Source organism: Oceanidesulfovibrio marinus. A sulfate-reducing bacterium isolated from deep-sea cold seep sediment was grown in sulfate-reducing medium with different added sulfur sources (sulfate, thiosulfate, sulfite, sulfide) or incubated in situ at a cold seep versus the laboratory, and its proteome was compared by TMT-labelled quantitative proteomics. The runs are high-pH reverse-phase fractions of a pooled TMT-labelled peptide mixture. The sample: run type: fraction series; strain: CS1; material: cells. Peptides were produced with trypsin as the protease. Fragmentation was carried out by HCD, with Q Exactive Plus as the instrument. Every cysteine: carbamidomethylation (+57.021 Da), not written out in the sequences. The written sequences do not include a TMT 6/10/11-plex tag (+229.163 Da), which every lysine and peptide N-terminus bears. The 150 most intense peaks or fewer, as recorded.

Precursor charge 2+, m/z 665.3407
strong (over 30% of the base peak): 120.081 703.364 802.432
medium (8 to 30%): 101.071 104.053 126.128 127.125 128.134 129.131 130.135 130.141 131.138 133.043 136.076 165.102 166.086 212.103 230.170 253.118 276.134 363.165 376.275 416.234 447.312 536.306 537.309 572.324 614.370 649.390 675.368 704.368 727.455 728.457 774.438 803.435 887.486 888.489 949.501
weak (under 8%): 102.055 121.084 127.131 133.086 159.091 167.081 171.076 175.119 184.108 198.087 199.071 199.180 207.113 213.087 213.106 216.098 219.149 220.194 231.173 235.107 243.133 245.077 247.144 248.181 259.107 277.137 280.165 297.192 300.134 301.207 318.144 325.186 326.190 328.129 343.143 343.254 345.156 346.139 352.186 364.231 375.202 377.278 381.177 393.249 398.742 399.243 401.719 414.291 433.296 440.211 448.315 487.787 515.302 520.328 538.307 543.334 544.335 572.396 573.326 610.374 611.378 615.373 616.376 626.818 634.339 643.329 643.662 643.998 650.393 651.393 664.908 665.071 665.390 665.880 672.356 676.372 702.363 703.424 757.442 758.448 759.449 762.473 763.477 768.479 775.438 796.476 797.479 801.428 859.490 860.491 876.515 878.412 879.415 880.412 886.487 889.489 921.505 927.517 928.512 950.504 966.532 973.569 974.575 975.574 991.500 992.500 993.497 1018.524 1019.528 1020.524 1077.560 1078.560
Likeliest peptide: ADVGMVFQSF, very high
Modified residues: only the fixed ones; Formula: C58[13C]4H93N12[15N]O17S; Theoretical neutral mass: 1328.6638 Da; Intensity explained: 54%; Bond coverage: 9 of 9; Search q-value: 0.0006; Protein match: Amino acid ABC transporter ATP-binding protein (DQK91_19220, A0A6P1ZD02); Protein's organism: Oceanidesulfovibrio marinus; Neutral mass: 1328.667 Da; Peptide ends: one end was not made by the enzyme; Stretches of unproven order: none
Labelled peaks:
120.081,imm F
703.364,b5
802.432,b6
276.134,FQ internal
166.086,y1
253.118,y2
230.170,whole tag
130.135,tag reporter
572.324,b4
129.131,tag reporter
803.435,b6+i
130.141,tag reporter
104.053,imm M
949.501,b7
131.138,tag reporter
704.368,b5+i
363.165,y3-H2O
126.128,tag reporter
416.234,b2
128.134,tag reporter
127.125,tag reporter
675.368,a5
101.071,imm Q
774.438,a6
121.084,imm F+i
950.504,b7+i
198.087,QS-H2O internal
515.302,b3
235.107,y2-H2O
216.098,QS internal
1077.560,b8
219.149,VF-CO internal
247.144,VF internal
921.505,a7
573.326,b4+i
301.207,b1
381.177,y3
231.173,whole tag+i
676.372,a5+i
277.137,FQ internal+i
127.131,tag reporter
1078.560,b8+i
375.202,VFQ internal
775.438,a6+i